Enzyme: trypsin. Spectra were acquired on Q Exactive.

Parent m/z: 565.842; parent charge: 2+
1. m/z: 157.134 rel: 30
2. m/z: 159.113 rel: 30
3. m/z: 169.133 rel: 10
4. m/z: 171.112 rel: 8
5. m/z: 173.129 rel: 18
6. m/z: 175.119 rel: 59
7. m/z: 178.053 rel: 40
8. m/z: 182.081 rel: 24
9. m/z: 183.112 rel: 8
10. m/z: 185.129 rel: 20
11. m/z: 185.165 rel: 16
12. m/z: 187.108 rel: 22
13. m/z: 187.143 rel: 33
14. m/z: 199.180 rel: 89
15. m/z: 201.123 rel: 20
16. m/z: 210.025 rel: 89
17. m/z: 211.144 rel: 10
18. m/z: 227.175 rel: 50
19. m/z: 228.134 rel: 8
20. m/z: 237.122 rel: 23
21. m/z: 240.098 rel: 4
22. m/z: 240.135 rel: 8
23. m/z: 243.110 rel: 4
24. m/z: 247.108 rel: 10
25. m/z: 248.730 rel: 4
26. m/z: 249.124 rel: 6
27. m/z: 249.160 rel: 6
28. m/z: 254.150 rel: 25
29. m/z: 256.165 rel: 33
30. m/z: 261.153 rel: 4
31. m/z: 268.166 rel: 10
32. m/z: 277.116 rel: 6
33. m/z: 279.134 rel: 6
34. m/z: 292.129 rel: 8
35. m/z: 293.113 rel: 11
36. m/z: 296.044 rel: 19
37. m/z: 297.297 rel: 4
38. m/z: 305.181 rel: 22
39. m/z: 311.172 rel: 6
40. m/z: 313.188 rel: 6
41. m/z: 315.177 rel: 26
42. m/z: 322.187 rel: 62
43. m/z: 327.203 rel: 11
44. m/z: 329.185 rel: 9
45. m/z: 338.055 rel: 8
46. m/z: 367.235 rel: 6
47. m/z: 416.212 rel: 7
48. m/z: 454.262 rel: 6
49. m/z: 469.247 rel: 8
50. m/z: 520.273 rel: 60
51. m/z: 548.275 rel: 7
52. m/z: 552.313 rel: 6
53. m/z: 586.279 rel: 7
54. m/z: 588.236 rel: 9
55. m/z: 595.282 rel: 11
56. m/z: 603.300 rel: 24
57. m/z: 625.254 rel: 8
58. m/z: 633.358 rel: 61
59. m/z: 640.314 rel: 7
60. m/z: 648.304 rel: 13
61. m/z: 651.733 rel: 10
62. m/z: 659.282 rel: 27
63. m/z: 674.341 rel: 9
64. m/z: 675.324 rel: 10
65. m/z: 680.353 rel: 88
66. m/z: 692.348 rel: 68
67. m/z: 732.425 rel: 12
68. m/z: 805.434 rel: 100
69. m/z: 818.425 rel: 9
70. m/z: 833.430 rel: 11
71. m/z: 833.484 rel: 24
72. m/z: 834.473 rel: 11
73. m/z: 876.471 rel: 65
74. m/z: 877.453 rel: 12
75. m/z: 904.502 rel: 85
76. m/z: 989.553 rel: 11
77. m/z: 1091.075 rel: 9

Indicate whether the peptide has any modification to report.
No, none to report.

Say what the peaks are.
305.181 y3 +SAK | 520.273 y5 +SQ | 633.358 y6 +L | 732.425 y7 +V | 904.502 y9 +AT | 227.175 b2 +LL | 201.123 y2-NH3 | 416.212 y4-NH3 | 199.180 a2 | 311.172 int. LSQ-H2O | 329.185 int. LSQ

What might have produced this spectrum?
LLATVLSQSAK
Certainty: high
Probably co-isolated: AALAIQNQFR, charge 2, m/z 566.32; its peaks: 175.119 y1 | 256.165 b3 | 322.187 y2 | 327.203 b4 | 692.348 y5 | 805.434 y6 | 876.471 y7 | 989.553 y8